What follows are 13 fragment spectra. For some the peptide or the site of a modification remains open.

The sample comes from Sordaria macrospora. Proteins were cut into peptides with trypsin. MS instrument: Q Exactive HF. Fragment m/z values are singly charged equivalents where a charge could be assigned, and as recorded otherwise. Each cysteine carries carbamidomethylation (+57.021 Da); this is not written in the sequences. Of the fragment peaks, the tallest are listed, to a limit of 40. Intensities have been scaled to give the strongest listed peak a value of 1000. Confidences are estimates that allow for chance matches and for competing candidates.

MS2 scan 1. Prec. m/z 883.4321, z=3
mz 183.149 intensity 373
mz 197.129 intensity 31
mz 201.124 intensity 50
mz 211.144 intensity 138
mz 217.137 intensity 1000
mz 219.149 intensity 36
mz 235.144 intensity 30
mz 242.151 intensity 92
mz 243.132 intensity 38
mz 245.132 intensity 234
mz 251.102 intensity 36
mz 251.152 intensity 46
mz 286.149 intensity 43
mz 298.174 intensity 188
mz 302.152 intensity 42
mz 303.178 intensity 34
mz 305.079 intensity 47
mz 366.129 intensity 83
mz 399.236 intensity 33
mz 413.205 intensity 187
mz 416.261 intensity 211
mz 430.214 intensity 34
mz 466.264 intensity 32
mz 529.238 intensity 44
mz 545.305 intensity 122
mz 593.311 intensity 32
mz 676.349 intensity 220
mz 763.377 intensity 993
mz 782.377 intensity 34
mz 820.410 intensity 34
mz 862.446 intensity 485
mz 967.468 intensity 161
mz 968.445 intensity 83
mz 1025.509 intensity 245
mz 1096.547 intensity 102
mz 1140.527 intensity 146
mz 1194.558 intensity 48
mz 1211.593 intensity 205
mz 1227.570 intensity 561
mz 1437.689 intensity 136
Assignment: MIGQGPVHLYDPISDYVSMELQR
How sure: confident
Calculated monoisotopic mass: 2647.2774 Da | Protein's organism: Sordaria macrospora
Interpreted peaks: 183.149 is PI-CO internal; 197.129 is PV internal; 201.124 is IS internal; 211.144 is PI internal; 217.137 is a2; 242.151 is LQ internal; 243.132 is EL internal; 245.132 is b2; 251.152 is HL internal; 286.149 is y2-NH3; 298.174 is PIS internal; 302.152 is b3; 303.178 is y2; 366.129 is SDY internal; 399.236 is y3-NH3; 413.205 is DPIS internal; 416.261 is y3; 430.214 is b4; 529.238 is HLYD internal; 545.305 is y4; 676.349 is y5; 763.377 is y6; 820.410 is b8; 862.446 is y7; 1025.509 is y8; 1096.547 is b10; 1140.527 is y9; 1194.558 is b11-NH3; 1211.593 is b11; 1227.570 is y10; 1437.689 is y12

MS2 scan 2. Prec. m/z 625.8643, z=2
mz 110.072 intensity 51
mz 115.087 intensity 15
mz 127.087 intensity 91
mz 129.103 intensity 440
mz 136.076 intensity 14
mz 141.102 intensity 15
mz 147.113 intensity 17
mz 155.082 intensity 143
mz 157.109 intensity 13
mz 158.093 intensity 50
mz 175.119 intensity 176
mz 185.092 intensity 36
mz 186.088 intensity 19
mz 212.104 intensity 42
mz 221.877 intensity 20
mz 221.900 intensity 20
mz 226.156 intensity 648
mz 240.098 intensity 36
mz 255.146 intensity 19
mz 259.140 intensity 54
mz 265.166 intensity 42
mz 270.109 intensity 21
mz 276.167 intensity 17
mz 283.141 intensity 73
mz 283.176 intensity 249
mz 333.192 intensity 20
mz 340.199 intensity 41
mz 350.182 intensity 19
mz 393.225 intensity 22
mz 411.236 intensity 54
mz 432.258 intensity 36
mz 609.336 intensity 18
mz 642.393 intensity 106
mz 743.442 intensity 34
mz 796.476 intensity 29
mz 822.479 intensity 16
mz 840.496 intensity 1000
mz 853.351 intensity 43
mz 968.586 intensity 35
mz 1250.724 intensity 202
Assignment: AGGPKPTPLGVTR
How sure: confident
Calculated monoisotopic mass: 1249.7143 Da | Protein's organism: Sordaria macrospora
Interpreted peaks: 127.087 is GP-CO internal; 155.082 is GP internal; 157.109 is y1-H2O; 158.093 is a3; 175.119 is y1; 186.088 is b3; 212.104 is GGP internal; 226.156 is PK internal; 255.146 is a4; 259.140 is y2-NH3; 276.167 is y2; 283.141 is b4; 283.176 is GPK internal; 340.199 is GGPK internal; 393.225 is b5-H2O; 411.236 is b5; 432.258 is y4; 609.336 is b7; 642.393 is y6; 743.442 is y7; 822.479 is y8-H2O; 840.496 is y8; 968.586 is y9; 1250.724 is precursor

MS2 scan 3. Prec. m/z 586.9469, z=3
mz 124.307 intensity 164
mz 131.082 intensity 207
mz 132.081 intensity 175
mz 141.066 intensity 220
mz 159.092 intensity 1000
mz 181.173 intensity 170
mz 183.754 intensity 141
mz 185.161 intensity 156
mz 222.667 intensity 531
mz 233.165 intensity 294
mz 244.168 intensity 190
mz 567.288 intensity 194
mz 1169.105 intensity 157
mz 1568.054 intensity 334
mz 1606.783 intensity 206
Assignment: ASEWQFLCAVHDAPK
How sure: tentative
Interpreted peaks: 131.082 is a2; 141.066 is b2-H2O; 159.092 is Imm-W; 244.168 is y2; 567.288 is y5

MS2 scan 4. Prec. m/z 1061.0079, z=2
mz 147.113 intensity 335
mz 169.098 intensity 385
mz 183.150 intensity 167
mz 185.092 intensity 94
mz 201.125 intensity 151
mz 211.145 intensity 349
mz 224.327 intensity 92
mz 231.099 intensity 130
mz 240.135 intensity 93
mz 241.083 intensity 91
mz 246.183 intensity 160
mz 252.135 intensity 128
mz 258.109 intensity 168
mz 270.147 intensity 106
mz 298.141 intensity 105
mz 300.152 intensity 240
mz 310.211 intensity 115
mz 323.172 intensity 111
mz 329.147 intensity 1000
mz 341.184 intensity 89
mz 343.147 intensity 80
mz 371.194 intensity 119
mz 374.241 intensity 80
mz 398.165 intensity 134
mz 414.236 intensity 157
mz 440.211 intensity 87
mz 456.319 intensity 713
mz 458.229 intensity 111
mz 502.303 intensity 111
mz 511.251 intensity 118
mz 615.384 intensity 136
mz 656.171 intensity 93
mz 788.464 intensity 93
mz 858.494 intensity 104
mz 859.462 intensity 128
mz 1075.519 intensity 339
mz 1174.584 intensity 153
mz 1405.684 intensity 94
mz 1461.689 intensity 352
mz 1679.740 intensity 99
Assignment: AAADISMGTEVSEEDLQNIK
How sure: fairly confident
Calculated monoisotopic mass: 2119.9943 Da | Protein's organism: Sordaria macrospora
Interpreted peaks: 147.113 is y1; 258.109 is AAD internal; 329.147 is b4; 371.194 is AADI internal; 374.241 is y3; 502.303 is y4; 511.251 is b6-H2O; 615.384 is y5; 859.462 is y7; 1075.519 is y9; 1174.584 is y10; 1461.689 is y13

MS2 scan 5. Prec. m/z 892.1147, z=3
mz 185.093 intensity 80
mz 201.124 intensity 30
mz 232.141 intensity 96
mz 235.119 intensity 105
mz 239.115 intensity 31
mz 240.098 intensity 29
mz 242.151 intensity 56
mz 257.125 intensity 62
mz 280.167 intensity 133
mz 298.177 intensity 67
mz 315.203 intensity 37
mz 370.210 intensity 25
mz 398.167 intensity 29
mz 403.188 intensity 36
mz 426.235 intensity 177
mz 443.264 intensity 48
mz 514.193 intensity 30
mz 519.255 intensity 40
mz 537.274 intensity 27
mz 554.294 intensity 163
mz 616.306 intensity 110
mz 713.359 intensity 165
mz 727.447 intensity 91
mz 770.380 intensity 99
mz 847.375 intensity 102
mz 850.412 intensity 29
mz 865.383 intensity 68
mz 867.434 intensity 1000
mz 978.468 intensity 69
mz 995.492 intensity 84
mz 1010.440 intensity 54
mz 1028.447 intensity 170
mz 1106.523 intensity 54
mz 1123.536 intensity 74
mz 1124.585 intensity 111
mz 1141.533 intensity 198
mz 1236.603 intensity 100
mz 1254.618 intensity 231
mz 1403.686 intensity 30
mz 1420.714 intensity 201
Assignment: HPWDDITYLLPSLQQPGPPGTEGR
How sure: confident
Calculated monoisotopic mass: 2673.3187 Da | Protein's organism: Sordaria macrospora
Interpreted peaks: 185.093 is PS internal; 201.124 is SL internal; 232.141 is y2; 235.119 is b2; 242.151 is LQ internal; 257.125 is QQ internal; 280.167 is LPS-H2O internal; 298.177 is LPS internal; 370.210 is LQQ internal; 403.188 is b3-H2O; 426.235 is PSLQ internal; 514.193 is PWDD internal; 519.255 is y5; 554.294 is PSLQQ internal; 616.306 is y6; 713.359 is y7; 770.380 is y8; 847.375 is b7-H2O; 850.412 is y9-NH3; 865.383 is b7; 867.434 is y9; 978.468 is y10-NH3; 995.492 is y10; 1010.440 is b8-H2O; 1028.447 is b8; 1106.523 is y11-NH3; 1141.533 is b9; 1236.603 is b10-H2O; 1254.618 is b10; 1403.686 is y14-NH3; 1420.714 is y14

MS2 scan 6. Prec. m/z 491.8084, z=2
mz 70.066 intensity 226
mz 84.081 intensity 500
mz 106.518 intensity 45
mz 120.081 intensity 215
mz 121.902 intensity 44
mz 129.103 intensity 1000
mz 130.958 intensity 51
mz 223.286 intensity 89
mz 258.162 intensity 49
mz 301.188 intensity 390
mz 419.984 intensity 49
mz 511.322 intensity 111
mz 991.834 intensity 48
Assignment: KFPVPLPGK
How sure: fairly confident
Calculated monoisotopic mass: 981.6011 Da | Protein's organism: Sordaria macrospora
Interpreted peaks: 70.066 is Imm-P; 84.081 is Imm-K-NH3; 120.081 is Imm-F; 129.103 is y1-H2O; 258.162 is b2-H2O; 301.188 is y3; 511.322 is y5

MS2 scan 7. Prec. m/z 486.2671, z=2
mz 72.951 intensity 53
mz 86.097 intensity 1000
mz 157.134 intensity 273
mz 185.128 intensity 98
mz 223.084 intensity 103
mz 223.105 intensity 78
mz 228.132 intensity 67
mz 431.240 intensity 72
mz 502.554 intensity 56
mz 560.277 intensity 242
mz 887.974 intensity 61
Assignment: IANLEGQAR
How sure: fairly confident
Calculated monoisotopic mass: 970.5196 Da | Protein's organism: Sordaria macrospora
Interpreted peaks: 86.097 is Imm-L/I; 157.134 is a2; 185.128 is b2; 228.132 is NL internal; 431.240 is y4; 560.277 is y5

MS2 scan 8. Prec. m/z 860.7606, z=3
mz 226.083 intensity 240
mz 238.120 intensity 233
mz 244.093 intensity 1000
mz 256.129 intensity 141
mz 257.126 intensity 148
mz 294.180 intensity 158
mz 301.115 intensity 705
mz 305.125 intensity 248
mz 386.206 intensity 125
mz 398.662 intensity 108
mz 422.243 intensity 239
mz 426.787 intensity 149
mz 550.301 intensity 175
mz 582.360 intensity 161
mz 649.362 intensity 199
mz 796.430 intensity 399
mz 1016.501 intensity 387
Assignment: NEGISALATGFGPTFTGYFVQGAFK
How sure: fairly confident
Calculated monoisotopic mass: 2579.2696 Da | Protein's organism: Sordaria macrospora
Interpreted peaks: 226.083 is b2-H2O; 238.120 is GPT-H2O internal; 244.093 is b2; 256.129 is GPT internal; 257.126 is QGA internal; 294.180 is y2; 301.115 is b3; 422.243 is y4; 550.301 is y5; 649.362 is y6; 796.430 is y7; 1016.501 is y9

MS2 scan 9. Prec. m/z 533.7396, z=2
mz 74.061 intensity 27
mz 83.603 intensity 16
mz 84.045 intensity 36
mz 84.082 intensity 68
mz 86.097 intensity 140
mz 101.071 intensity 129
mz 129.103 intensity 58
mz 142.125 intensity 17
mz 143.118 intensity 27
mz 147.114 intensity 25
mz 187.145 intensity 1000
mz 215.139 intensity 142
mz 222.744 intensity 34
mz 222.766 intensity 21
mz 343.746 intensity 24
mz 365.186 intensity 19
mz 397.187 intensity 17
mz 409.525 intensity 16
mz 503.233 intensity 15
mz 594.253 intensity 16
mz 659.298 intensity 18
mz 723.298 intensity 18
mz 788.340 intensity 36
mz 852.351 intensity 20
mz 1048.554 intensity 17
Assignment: TLEENDAM(+15.99)K
How sure: confident
Calculated monoisotopic mass: 1065.4648 Da | Protein's organism: Sordaria macrospora
Interpreted peaks: 74.061 is a1; 84.045 is Imm-E-H2O; 84.082 is Imm-K-NH3; 86.097 is Imm-L/I; 129.103 is y1-H2O; 147.114 is y1; 187.145 is a2; 215.139 is b2; 365.186 is y3; 594.253 is y5; 659.298 is y6-CH4SO; 723.298 is y6; 788.340 is y7-CH4SO; 852.351 is y7

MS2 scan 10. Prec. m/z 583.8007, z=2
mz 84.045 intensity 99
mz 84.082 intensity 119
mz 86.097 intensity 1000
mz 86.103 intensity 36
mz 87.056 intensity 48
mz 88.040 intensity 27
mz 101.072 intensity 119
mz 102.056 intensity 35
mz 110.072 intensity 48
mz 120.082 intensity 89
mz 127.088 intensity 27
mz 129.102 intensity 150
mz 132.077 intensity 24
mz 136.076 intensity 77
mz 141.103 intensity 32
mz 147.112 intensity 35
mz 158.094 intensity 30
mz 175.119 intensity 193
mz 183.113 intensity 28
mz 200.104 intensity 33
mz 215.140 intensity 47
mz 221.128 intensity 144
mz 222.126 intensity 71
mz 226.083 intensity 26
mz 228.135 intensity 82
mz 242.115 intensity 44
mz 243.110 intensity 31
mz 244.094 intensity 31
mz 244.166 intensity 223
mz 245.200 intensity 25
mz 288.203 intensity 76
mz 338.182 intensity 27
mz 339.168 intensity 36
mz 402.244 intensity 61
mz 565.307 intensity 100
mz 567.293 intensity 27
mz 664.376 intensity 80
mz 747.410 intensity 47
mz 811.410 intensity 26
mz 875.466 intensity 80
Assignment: INQM(+15.99)VYNLR
How sure: confident
Calculated monoisotopic mass: 1165.5914 Da | Protein's organism: Sordaria macrospora
Interpreted peaks: 84.045 is Imm-Q-NH3; 86.097 is Imm-L/I; 87.056 is Imm-N; 101.072 is Imm-Q; 136.076 is Imm-Y; 158.094 is y1-NH3; 175.119 is y1; 228.135 is b2; 243.110 is NQ internal; 288.203 is y2; 338.182 is b3-H2O; 339.168 is b3-NH3; 402.244 is y3; 565.307 is y4; 664.376 is y5; 747.410 is y6-CH4SO; 811.410 is y6; 875.466 is y7-CH4SO

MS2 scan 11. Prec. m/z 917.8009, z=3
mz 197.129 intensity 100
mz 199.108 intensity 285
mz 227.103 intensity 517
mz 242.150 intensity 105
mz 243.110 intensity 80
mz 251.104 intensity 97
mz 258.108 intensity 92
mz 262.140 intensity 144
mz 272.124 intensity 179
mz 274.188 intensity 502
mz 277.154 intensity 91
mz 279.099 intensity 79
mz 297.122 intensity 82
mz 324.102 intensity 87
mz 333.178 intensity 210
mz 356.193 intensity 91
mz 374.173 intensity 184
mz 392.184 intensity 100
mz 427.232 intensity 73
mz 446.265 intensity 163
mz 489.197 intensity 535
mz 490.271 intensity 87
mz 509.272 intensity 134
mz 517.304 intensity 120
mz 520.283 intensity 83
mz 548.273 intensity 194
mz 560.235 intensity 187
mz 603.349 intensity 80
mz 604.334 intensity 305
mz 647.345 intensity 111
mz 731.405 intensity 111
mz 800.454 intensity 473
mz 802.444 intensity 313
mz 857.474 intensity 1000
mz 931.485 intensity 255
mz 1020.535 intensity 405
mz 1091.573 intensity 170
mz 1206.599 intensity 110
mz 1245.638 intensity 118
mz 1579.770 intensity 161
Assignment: GVDYLVANAGIVPEFDAYGPVSALADK
How sure: confident
Calculated monoisotopic mass: 2750.3803 Da | Protein's organism: Sordaria macrospora
Interpreted peaks: 197.129 is VP internal; 199.108 is PE-CO internal; 227.103 is PE internal; 242.150 is AGI internal; 243.110 is NAG internal; 251.104 is DY-CO internal; 262.140 is y2; 272.124 is b3; 277.154 is YL internal; 279.099 is DY internal; 333.178 is y3; 356.193 is VANA internal; 374.173 is PEF internal; 392.184 is DYL internal; 446.265 is y4; 489.197 is PEFD internal; 517.304 is y5; 548.273 is b5; 560.235 is PEFDA internal; 604.334 is y6; 647.345 is b6; 800.454 is y8; 857.474 is y9; 1020.535 is y10; 1091.573 is y11; 1206.599 is y12; 1579.770 is y15

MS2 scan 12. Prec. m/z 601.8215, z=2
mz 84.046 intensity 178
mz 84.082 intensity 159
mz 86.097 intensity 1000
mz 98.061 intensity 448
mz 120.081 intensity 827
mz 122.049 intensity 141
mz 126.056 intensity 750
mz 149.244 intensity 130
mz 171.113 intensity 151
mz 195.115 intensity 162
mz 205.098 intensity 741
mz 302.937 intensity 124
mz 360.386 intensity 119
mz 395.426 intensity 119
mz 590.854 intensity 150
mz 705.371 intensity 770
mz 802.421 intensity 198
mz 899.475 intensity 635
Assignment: FGVPPPFTGQR
How sure: fairly confident
Calculated monoisotopic mass: 1201.6244 Da | Protein's organism: Sordaria macrospora
Interpreted peaks: 84.046 is Imm-Q-NH3; 120.081 is Imm-F; 195.115 is PP internal; 205.098 is b2; 705.371 is y6; 802.421 is y7; 899.475 is y8

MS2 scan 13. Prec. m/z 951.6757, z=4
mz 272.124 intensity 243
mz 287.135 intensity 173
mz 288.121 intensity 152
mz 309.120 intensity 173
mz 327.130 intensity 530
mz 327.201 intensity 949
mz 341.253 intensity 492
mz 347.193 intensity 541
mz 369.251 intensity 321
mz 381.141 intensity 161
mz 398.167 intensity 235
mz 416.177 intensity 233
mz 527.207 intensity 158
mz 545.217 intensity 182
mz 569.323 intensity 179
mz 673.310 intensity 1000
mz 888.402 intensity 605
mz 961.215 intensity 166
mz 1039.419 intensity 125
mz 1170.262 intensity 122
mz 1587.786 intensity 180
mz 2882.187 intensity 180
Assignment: ALALAEAESQAESQPVTGDEAAHEEHEDSGAPNDAEK
How sure: tentative
Interpreted peaks: 272.124 is AEA internal; 287.135 is SQA internal; 327.130 is PND internal; 341.253 is a4; 347.193 is y3; 369.251 is b4; 398.167 is APND internal; 416.177 is AESQ internal; 527.207 is PNDAE internal; 569.323 is b6; 673.310 is y6; 888.402 is y9